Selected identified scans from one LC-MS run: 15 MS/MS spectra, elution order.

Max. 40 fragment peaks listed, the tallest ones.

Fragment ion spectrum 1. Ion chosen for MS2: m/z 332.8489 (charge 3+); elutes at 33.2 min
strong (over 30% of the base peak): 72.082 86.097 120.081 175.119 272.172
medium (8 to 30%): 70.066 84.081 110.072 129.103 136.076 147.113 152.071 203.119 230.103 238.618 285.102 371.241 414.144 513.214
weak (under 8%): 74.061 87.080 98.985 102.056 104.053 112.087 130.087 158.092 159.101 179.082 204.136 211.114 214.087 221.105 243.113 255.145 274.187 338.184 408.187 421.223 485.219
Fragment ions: {"175.119": "y1 +R", "272.172": "y2 +P", "371.241": "y3 +V", "285.102": "b2 +M(+15.99)H", "414.144": "b3 +E", "513.214": "b4 +V", "158.092": "y1-17", "255.145": "y2-17", "221.105": "b2-64", "485.219": "a4", "70.066": "immonium P", "72.082": "immonium V", "86.097": "immonium L/I", "102.056": "immonium E", "104.053": "immonium M", "110.072": "immonium H", "112.087": "immonium R-17"}
Top candidate: M(+15.99)HEVIVPR
Assignment confidence: firm, 99%
Chemical formula: C43H73N13O12S | Mass error: +2.6 ppm | Residues the ladder does not order: M1-H2

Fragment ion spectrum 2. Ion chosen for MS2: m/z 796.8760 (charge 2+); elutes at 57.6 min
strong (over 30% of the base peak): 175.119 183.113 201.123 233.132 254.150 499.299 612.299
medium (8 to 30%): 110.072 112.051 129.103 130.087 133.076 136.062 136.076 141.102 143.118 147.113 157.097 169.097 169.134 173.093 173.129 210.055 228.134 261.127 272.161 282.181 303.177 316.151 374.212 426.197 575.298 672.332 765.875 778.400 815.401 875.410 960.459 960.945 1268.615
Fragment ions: {"175.119": "y1 +R", "499.299": "y5", "815.401": "y8 +SND", "261.127": "b2 +M(+15.99)I", "374.212": "b3 +L", "1268.615": "y12-64", "233.132": "a2", "228.134": "internal GAV"}
Top candidate: M(+15.99)ILEQM(+15.99)SNDPGAVR
Assignment confidence: good, 90%
Chemical formula: C64H109N19O24S2 | Mass error: +2.5 ppm | Residues the ladder does not order: M1-I2, E4-M6, S7-D9, P10-V13

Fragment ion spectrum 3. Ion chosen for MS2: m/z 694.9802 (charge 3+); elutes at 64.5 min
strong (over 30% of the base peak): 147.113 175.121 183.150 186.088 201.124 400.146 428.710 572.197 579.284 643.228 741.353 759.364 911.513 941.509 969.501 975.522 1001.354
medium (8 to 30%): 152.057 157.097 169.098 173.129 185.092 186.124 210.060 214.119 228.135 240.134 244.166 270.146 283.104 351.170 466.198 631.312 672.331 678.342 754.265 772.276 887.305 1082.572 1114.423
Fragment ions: {"400.146": "y3 +HED", "572.197": "y5 +GD", "643.228": "y6 +A", "772.276": "y7 +E", "887.305": "y8 +D", "1001.354": "y9 +N", "1114.423": "y10 +L", "672.331": "b6", "759.364": "b7 +S", "428.710": "b8(2+) +P", "969.501": "b9 +L", "1082.572": "b10 +L", "754.265": "y7-18", "741.353": "b7-18", "941.509": "a9", "157.097": "internal SP-28", "185.092": "internal SP", "228.135": "internal LN"}
Top candidate: LRSGEESPLLNDEAGDHED
Assignment confidence: firm, 99%
Chemical formula: C84H131N25O37 | Mass error: +2.4 ppm | Residues the ladder does not order: L1-E6, G15-D16, H17-D19

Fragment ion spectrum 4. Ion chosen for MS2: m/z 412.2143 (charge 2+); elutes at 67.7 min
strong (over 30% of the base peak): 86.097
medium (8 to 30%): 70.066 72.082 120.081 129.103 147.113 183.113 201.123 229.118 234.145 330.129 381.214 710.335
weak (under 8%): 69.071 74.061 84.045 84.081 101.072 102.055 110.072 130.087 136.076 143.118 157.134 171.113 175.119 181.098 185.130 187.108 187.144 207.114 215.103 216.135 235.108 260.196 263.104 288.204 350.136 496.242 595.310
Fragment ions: {"147.113": "y1 +K", "234.145": "y2 +S", "381.214": "y3 +F", "496.242": "y4 +D", "595.310": "y5 +V", "710.335": "y6 +D", "229.118": "b2 +ID", "129.103": "y1-18", "130.087": "y1-17", "216.135": "y2-18", "201.123": "a2", "187.108": "internal DV-28", "207.114": "internal FS-28", "215.103": "internal DV", "235.108": "internal FS", "263.104": "internal DF", "330.129": "internal DVD", "350.136": "internal DFS", "72.082": "immonium V", "84.081": "immonium K-17", "86.097": "immonium L/I", "120.081": "immonium F"}
Top candidate: IDVDFSK
Assignment confidence: firm, 99%
Chemical formula: C37H58N8O13 | Mass error: +2.1 ppm | Residues the ladder does not order: none

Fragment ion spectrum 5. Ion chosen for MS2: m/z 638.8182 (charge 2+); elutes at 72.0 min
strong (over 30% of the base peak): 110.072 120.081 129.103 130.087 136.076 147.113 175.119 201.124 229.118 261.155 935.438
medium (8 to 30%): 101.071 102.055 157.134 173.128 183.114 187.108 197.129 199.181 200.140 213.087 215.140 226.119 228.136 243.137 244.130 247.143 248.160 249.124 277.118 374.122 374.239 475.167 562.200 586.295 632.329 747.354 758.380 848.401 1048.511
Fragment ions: {"147.113": "y1 +K", "261.155": "y2 +N", "374.239": "y3 +I", "632.329": "y5 +EE", "747.354": "y6 +D", "848.401": "y7 +T", "935.438": "y8 +S", "1048.511": "y9 +I", "229.118": "b2 +LD", "129.103": "y1-18", "130.087": "y1-17", "244.130": "y2-17", "201.124": "a2", "200.140": "internal IN-28", "215.140": "internal EI-28", "228.136": "internal IN", "243.137": "internal EI", "374.122": "internal DEE", "475.167": "internal TDEE", "102.055": "immonium E"}
Top candidate: LDISTDEEINK
Assignment confidence: firm, 99%
Chemical formula: C53H89N13O23 | Mass error: +1.9 ppm | Residues the ladder does not order: L1-D2

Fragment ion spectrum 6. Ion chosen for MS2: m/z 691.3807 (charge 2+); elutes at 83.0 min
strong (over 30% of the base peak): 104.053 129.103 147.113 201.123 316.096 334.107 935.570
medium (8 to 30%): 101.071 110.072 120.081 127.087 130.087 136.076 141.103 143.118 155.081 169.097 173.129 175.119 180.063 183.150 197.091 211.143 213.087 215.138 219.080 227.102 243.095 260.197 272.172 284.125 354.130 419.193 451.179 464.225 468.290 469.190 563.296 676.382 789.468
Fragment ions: {"147.113": "y1 +K", "260.197": "y2 +L", "935.570": "y8", "468.290": "y8(2+)", "219.080": "b2 +MS", "334.107": "b3 +D", "129.103": "y1-18", "130.087": "y1-17", "316.096": "b3-18", "183.150": "internal IP-28", "211.143": "internal IP", "464.225": "internal PTQH", "563.296": "internal PTQHV", "676.382": "internal PTQHVL", "101.071": "immonium Q", "104.053": "immonium M", "110.072": "immonium H"}
Top candidate: MSDIPTQHVLLK
Assignment confidence: good, 90%
Chemical formula: C61H104N16O18S | Mass error: +2.4 ppm | Residues the ladder does not order: M1-S2, P5-L10

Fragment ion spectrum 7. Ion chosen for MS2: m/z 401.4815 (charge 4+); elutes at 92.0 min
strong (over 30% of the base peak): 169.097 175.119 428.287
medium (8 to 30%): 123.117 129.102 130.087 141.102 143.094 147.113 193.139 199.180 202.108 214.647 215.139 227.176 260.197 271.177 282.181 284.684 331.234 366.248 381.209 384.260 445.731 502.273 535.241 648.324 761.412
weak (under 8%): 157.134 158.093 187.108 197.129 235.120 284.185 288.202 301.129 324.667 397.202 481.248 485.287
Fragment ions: {"147.113": "y1 +K", "260.197": "y2 +I", "331.234": "y3 +A", "428.287": "y4 +P", "214.647": "y4(2+)", "648.324": "b5", "324.667": "b5(2+)", "761.412": "b6 +L", "381.209": "b6(2+)", "502.273": "b8(2+) +LE", "129.102": "y1-18", "130.087": "y1-17", "282.181": "internal PAI", "535.241": "internal PHYH"}
Top candidate: IPHYHLLEATPAIK
Assignment confidence: firm, 99%
Chemical formula: C76H119N19O19 | Mass error: +2.4 ppm | Residues the ladder does not order: I1-H5, L7-E8, A9-T10

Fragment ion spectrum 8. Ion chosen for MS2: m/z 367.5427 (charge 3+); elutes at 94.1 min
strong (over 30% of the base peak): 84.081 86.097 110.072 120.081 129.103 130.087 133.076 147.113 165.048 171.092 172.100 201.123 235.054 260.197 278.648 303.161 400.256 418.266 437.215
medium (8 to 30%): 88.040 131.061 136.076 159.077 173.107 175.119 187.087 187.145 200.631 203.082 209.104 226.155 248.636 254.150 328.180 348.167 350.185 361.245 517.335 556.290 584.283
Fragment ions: {"147.113": "y1 +K", "260.197": "y2 +L", "361.245": "y3 +T", "418.266": "y4 +G", "517.335": "y5 +V", "437.215": "b4", "584.283": "b5 +F", "129.103": "y1-18", "130.087": "y1-17", "400.256": "y4-18", "200.631": "y4-18(2+)", "348.167": "b3-18", "88.040": "a1", "201.123": "a2", "556.290": "a5", "159.077": "internal GT", "209.104": "internal HA", "84.081": "immonium K-17", "86.097": "immonium L/I", "110.072": "immonium H", "120.081": "immonium F"}
Top candidate: DIHAFVGTLK
Assignment confidence: firm, 99%
Chemical formula: C51H81N13O14 | Mass error: +3.3 ppm | Residues the ladder does not order: D1-A4

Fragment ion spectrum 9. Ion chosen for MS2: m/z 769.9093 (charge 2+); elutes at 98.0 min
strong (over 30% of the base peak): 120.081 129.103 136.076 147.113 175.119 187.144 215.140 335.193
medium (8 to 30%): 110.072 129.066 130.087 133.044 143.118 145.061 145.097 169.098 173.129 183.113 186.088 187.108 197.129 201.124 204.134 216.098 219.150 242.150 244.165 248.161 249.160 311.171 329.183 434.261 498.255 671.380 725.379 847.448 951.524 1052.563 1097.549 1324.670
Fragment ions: {"147.113": "y1 +K", "248.161": "y2 +T", "335.193": "y3 +S", "434.261": "y4 +V", "951.524": "y9", "1052.563": "y10 +T", "1324.670": "y13 +SGQ", "215.140": "b2 +TL", "129.103": "y1-18", "130.087": "y1-17", "197.129": "b2-18", "187.144": "a2", "145.061": "internal SG", "169.098": "internal VS-18", "173.129": "internal LS-28", "183.113": "internal LS-18", "186.088": "internal GQ", "187.108": "internal VS", "201.124": "internal LS", "120.081": "immonium F"}
Top candidate: TLSGQTGEAFLVSTK
Assignment confidence: firm, 99%
Chemical formula: C67H111N17O24 | Mass error: +3.4 ppm | Residues the ladder does not order: T1-L2, S3-Q5, G7-L11

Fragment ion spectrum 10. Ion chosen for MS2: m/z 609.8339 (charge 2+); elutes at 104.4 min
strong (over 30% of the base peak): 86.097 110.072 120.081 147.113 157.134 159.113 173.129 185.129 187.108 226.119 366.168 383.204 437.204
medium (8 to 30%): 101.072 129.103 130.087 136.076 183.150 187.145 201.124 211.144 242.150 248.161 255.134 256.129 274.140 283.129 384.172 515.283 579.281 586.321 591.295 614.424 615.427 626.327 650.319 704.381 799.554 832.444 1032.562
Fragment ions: {"147.113": "y1 +K", "248.161": "y2 +T", "591.295": "y5 +DDI", "704.381": "y6 +L", "832.444": "y7 +Q", "1032.562": "y9 +SI", "187.108": "b2 +SV", "274.140": "b3 +S", "515.283": "b5 +IQ", "129.103": "y1-18", "130.087": "y1-17", "256.129": "b3-18", "159.113": "a2", "86.097": "immonium L/I", "101.072": "immonium Q"}
Top candidate: SVSIQLDDITK
Assignment confidence: firm, 99%
Chemical formula: C52H91N13O20 | Mass error: +2.4 ppm | Residues the ladder does not order: S1-V2, D7-I9

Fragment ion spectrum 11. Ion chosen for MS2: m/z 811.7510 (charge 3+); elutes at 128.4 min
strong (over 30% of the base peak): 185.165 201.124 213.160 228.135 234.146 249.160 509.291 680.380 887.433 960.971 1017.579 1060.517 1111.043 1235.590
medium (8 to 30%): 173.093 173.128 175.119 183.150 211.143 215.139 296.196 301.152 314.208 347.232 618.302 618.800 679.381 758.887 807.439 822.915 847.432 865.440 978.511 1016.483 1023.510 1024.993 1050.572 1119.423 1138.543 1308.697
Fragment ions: {"234.146": "y2 +SK", "347.232": "y3 +L", "758.887": "y14(2+)", "822.915": "y15(2+) +Q", "887.433": "y16(2+) +E", "960.971": "y17(2+) +F", "1024.993": "y18(2+) +Q", "1060.517": "y19(2+) +A", "1111.043": "y20(2+) +T", "213.160": "b2 +VL", "314.208": "b3 +T", "201.124": "y4-17(2+)", "1016.483": "y18-17(2+)", "296.196": "b3-18", "185.165": "a2", "173.093": "internal TA", "215.139": "internal LT", "301.152": "internal TAQ"}
Top candidate: VLTAQFEQAEERADIAENALSK
Assignment confidence: good, 90%
Chemical formula: C104H169N29O38 | Mass error: +5.3 ppm | Residues the ladder does not order: V1-L2, A9-A19, S21-K22

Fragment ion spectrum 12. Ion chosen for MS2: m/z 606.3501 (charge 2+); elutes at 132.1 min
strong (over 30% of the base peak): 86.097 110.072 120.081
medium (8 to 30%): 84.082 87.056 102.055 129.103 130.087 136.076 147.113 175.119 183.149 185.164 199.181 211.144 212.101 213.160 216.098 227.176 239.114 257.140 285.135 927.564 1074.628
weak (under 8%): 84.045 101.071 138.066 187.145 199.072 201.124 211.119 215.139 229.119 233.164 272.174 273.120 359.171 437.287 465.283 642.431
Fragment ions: {"175.119": "y1 +R", "642.431": "y5", "927.564": "y8 +GID", "1074.628": "y9 +F", "285.135": "b2 +HF", "257.140": "a2", "199.181": "internal LL-28", "201.124": "internal ID-28", "227.176": "internal LL", "229.119": "internal ID", "84.045": "immonium Q-17", "86.097": "immonium L/I", "101.071": "immonium Q", "110.072": "immonium H", "120.081": "immonium F"}
Top candidate: HFGIDQLLLR
Assignment confidence: good, 90%
Chemical formula: C56H90N16O14 | Mass error: +2.8 ppm | Residues the ladder does not order: G3-D5, Q6-L9

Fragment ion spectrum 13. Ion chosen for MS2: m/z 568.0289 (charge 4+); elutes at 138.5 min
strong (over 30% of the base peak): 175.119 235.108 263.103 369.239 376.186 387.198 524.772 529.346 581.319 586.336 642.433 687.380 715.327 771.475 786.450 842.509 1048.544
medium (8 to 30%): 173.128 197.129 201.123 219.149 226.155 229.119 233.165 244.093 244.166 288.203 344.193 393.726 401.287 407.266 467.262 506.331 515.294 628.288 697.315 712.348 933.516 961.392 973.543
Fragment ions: {"175.119": "y1 +R", "387.198": "y3 +PD", "515.294": "y4 +K", "586.336": "y5 +A", "687.380": "y6 +T", "344.193": "y6(2+)", "786.450": "y7 +V", "393.726": "y7(2+)", "933.516": "y8 +F", "467.262": "y8(2+)", "1048.544": "y9 +D", "524.772": "y9(2+)", "581.319": "y10(2+) +L", "226.155": "b2 +KP", "628.288": "b6", "715.327": "b7 +S", "961.392": "b9 +MD", "697.315": "b7-18", "173.128": "internal VT-28", "201.123": "internal VT", "229.119": "internal LD", "235.108": "internal DF-28", "263.103": "internal DF", "376.186": "internal DFL"}
Top candidate: KPTADDSMDFLDFVTAKPDR
Assignment confidence: firm, 99%
Chemical formula: C99H153N25O34S | Mass error: +5.8 ppm | Residues the ladder does not order: K1-P2, T3-D6, M8-D9, P18-D19

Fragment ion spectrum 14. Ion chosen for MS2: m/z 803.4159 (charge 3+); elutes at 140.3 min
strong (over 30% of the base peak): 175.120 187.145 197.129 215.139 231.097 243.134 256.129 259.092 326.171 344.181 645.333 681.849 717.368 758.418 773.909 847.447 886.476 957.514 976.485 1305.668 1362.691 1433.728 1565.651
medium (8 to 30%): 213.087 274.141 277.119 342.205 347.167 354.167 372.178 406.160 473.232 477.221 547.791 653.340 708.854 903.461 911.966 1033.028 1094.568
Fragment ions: {"175.120": "y1 +R", "347.167": "y3 +GD", "645.333": "y6 +GQI", "758.418": "y7 +I", "886.476": "y8 +Q", "957.514": "y9 +A", "1094.568": "y10 +H", "547.791": "y10(2+)", "1305.668": "y12 +PN", "653.340": "y12(2+)", "1362.691": "y13 +G", "681.849": "y13(2+)", "1433.728": "y14 +A", "717.368": "y14(2+)", "773.909": "y15(2+) +I", "847.447": "y16(2+) +F", "911.966": "y17(2+) +E", "976.485": "y18(2+) +E", "1033.028": "y19(2+) +L", "215.139": "b2 +LT", "344.181": "b3 +E", "708.854": "y14-17(2+)", "903.461": "y17-17(2+)", "197.129": "b2-18", "326.171": "b3-18", "187.145": "a2", "213.087": "internal TE-18", "231.097": "internal TE", "243.134": "internal EL", "259.092": "internal EE", "277.119": "internal EF", "354.167": "internal ELE-18", "372.178": "internal ELE", "406.160": "internal EEF"}
Top candidate: LTELEEFIAGPNHAQIGQIGDR
Assignment confidence: firm, 99%
Chemical formula: C105H166N30O35 | Mass error: +5.3 ppm | Residues the ladder does not order: L1-T2, P11-N12, G17-I19, G20-D21

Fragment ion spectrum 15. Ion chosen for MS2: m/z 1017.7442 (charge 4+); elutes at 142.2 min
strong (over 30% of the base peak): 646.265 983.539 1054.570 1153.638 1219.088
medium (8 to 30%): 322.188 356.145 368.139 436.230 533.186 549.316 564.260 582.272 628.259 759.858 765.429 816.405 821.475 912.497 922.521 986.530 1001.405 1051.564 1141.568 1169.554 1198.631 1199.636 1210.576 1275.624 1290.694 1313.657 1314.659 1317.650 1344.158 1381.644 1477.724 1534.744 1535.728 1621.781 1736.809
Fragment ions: {"765.429": "y6", "912.497": "y7 +F", "983.539": "y8 +A", "1054.570": "y9 +A", "1153.638": "y10 +V", "1290.694": "y11 +H", "1169.554": "y20(2+)", "1219.088": "y21(2+) +V", "1275.624": "y22(2+) +I", "1344.158": "y23(2+) +H", "1141.568": "y30(3+)", "533.186": "b4", "646.265": "b5 +I", "1001.405": "b8 +PEE", "1381.644": "b12", "759.858": "b13(2+) +H", "816.405": "b14(2+) +I", "1210.576": "y21-17(2+)", "368.139": "b3-64", "582.272": "b5-64", "628.259": "b5-18", "1317.650": "b12-64", "322.188": "internal LAH", "356.145": "internal PEE", "436.230": "internal QHVA"}
Top candidate: M(+15.99)M(+15.99)HTIPEEPVLAHIVSQMENESNQHVAAFTYNVLR
Assignment confidence: good, 90%
Chemical formula: C176H275N49O56S3 | Mass error: +3.4 ppm | Residues the ladder does not order: M1-T4, P6-E8, P9-A12, S16-Q24, T30-R35

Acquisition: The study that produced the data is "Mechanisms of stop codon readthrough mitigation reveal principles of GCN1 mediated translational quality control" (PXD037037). Species in the dataset: Caenorhabditis elegans and Homo sapiens. enzyme=trypsin. Recorded with HCD fragmentation (instrument: Q Exactive HF).